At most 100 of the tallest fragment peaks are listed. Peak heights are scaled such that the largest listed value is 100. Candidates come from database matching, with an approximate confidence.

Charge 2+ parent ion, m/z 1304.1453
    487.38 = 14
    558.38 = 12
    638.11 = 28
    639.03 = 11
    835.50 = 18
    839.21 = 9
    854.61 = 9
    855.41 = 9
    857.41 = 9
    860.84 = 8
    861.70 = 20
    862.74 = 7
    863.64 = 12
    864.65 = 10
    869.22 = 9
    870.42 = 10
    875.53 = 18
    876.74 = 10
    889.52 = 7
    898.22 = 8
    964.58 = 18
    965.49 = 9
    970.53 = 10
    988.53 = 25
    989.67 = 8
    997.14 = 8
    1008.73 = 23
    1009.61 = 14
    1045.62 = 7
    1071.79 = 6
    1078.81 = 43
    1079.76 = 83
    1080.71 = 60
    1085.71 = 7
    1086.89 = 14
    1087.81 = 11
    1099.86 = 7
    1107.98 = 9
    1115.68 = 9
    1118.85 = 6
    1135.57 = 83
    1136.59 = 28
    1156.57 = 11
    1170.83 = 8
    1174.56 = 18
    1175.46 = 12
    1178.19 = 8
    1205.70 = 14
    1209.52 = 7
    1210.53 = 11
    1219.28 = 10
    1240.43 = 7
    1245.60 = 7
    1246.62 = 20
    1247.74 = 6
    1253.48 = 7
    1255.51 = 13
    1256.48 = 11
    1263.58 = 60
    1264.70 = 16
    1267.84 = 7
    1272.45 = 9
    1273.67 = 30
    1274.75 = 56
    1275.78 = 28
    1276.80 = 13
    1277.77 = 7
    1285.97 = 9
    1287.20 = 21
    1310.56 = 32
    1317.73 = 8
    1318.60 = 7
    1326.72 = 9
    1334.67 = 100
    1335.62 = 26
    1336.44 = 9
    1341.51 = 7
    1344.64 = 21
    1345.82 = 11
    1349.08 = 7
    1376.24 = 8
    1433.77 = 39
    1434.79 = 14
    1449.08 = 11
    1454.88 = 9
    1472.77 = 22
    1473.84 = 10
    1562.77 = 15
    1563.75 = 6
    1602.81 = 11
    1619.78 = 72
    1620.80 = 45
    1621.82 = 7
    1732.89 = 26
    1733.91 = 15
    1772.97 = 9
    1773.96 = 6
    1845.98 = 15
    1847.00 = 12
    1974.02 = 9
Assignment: AVSSAM(ox)AQLLGEVAQGNENYAGIAAR, probability 0.99
Molecular formula: C109H179N33O39S | Intensity explained: 53% | Bonds covered: 14 of 25 | Protein match: Talin 1 (TLN1, A0A9L0T6A2) | Neutral mass: 2606.276 Da
Fragment ions:
  487.38 y5
  558.38 y6 +A
  835.50 y8 +NY
  964.58 y9 +E
  1135.57 y11 +GN
  1263.58 y12 +Q
  1334.67 y13 +A
  1433.77 y14 +V
  1562.77 y15 +E
  1619.78 y16 +G
  1732.89 y17 +L
  1845.98 y18 +L
  1974.02 y19 +Q
  1219.28 y24(2+)
  875.53 b9
  988.53 b10 +L
  1045.62 b11 +G
  1174.56 b12 +E
  1273.67 b13 +V
  1344.64 b14 +A
  1472.77 b15 +Q
  1772.97 b18 +GNE
  1246.62 y12-17
  1602.81 y16-17
  857.41 b9-18
  970.53 b10-18
  1156.57 b12-18
  1326.72 b14-18
  965.49 y9 iso1
  989.67 b10 iso1
  1136.59 y11 iso1
  1175.46 b12 iso1
  1247.74 y12-17 iso1
  1264.70 y12 iso1
  1335.62 y13 iso1
  1345.82 b14 iso1
  1434.79 y14 iso1
  1473.84 b15 iso1
  1563.75 y15 iso1
  1620.80 y16 iso1
  1733.91 y17 iso1
  1773.96 b18 iso1
  1847.00 y18 iso1

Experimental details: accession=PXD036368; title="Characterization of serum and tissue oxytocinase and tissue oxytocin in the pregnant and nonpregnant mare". Sample organism: Equus caballus. Digestion enzyme: trypsin. For these measurements the instrument was Orbitrap Fusion. Fragment m/z values are accurate only to about 0.5.